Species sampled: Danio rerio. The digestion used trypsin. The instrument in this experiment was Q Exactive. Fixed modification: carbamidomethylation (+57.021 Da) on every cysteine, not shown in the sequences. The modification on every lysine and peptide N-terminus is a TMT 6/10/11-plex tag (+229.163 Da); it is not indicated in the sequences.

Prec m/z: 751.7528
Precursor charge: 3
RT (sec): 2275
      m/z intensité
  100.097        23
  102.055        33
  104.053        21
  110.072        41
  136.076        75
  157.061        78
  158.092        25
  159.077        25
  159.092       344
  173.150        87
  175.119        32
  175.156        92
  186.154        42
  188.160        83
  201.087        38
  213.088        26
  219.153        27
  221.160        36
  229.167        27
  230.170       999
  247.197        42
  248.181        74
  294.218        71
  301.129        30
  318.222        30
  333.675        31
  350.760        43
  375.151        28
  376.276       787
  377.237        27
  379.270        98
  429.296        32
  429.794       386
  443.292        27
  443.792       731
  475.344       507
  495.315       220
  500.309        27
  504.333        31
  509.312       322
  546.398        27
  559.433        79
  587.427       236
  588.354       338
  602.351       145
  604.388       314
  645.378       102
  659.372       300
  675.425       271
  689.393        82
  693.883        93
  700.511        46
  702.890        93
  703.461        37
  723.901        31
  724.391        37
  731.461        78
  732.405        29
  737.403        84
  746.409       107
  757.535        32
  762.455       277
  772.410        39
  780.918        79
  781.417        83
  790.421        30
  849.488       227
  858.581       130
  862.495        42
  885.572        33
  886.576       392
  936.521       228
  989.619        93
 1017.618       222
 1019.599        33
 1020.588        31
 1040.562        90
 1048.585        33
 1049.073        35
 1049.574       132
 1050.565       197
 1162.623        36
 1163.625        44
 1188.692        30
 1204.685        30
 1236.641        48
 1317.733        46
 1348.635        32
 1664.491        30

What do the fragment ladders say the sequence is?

Precursor at m/z 751.7528 and 3+, hence neutral mass 2252.237 Da.

y fragments, read from the C-terminus, starting with one water and one proton (19.018):
y1 376.276: +357.258 = K(+229.16)
y2 475.344: +99.068 = V
y3 604.388: +129.044 = E
y4 675.425: +71.037 = A
y5 762.455: +87.030 = S
y6 849.488: +87.033 = S
y7 936.521: +87.033 = S
y8 1050.565: +114.044 = N
y9 1236.641: +186.076 = W
Delta (MH+ - last y): 1016.60 = an unassigned stretch

Reading from the N-terminal end, the b series starts at a proton (1.007):
b1 587.427: +586.420 = K(+229.16) with the terminal +229.16
b2 700.511: +113.084 = L/I
b3 757.535: +57.024 = G
b4 886.576: +129.041 = E
b5 1017.618: +131.042 = M
b7 1317.733: +300.115 = a gap that fits H + Y, or N + W (order open)

Result: KLGEMWNSSSAEVK, 2252.244 Da (calculated). Note that the steps do not separate L from I.

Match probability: 99%
Fragment matches:
- 102.055: imm. E
- 104.053: imm. M
- 159.077: int(SA)
- 159.092: imm. W
- 201.087: int(AE)
- 230.170: tag ion
- 294.218: b1^2
- 301.129: int(WN)
- 350.760: b2^2
- 375.151: int(SSAE)
- 376.276: y1
- 379.270: b3^2
- 443.792: b4^2
- 475.344: y2
- 500.309: b5-18^2
- 509.312: b5^2
- 559.433: a1
- 587.427: b1
- 602.351: b6^2
- 604.388: y3
- 659.372: b7^2
- 675.425: y4
- 693.883: b8-18^2
- 700.511: b2
- 702.890: b8^2
- 737.403: b9-18^2
- 746.409: b9^2
- 757.535: b3
- 762.455: y5
- 780.918: b10-18^2
- 781.417: b10-18^2+i
- 849.488: y6
- 858.581: a4
- 886.576: b4
- 936.521: y7
- 989.619: a5
- 1017.618: b5
- 1050.565: y8
- 1236.641: y9
- 1317.733: b7